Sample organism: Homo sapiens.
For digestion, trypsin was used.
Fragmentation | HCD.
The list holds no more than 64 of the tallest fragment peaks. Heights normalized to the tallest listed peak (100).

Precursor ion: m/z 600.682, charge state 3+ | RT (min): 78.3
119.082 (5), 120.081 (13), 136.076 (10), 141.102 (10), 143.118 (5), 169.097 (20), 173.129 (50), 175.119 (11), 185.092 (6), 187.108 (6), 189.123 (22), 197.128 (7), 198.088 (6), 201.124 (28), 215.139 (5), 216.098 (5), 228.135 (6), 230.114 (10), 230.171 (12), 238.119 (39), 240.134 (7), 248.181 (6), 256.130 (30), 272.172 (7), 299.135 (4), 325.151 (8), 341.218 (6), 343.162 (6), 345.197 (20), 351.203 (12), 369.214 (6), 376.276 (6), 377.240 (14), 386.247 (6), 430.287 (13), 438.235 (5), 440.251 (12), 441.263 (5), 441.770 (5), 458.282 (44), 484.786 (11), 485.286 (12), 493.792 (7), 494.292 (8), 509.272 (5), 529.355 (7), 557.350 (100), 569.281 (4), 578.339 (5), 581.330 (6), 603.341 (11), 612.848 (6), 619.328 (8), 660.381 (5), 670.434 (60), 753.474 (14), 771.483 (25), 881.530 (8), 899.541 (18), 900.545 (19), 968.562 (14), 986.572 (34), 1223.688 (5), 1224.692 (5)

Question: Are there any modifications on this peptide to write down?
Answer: Yes, the following: a TMT 6/10/11-plex tag on the N-terminus.

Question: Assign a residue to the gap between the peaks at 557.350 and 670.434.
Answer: The interval measures 113.084 and matches leucine or isoleucine (L/I), residue mass 113.084.

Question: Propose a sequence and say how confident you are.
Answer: {"[TMT6plex]-DIVLTQSPASLAVSLG": "99%"}

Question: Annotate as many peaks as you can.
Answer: {"141.102": "internal PA-CO", "169.097": "internal PA", "173.129": "internal SL-CO", "185.092": "internal SP", "187.108": "internal VS", "189.123": "y2", "197.128": "internal LT-H2O", "198.088": "internal QS-H2O", "201.124": "internal SL", "215.139": "internal LT", "216.098": "internal QS", "230.114": "internal TQ", "230.171": "tag ion", "238.119": "internal SPA-H2O", "256.130": "internal SPA", "343.162": "internal SPAS", "345.197": "b1", "369.214": "internal PASL", "430.287": "a2", "440.251": "internal PASLA", "458.282": "b2", "529.355": "a3", "557.350": "b3", "670.434": "b4", "753.474": "b5-H2O", "771.483": "b5", "881.530": "b6-H2O", "899.541": "b6", "900.545": "b6+i", "968.562": "b7-H2O", "986.572": "b7", "1223.688": "b10-H2O", "1224.692": "b10-H2O+i"}

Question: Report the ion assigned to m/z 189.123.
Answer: m/z 189.123 is identified as y2, representing the last 2 residues (LG), charge 1+.

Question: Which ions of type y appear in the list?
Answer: y2.

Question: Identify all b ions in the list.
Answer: b1, b2, b3, b4, b5, b6 and b7.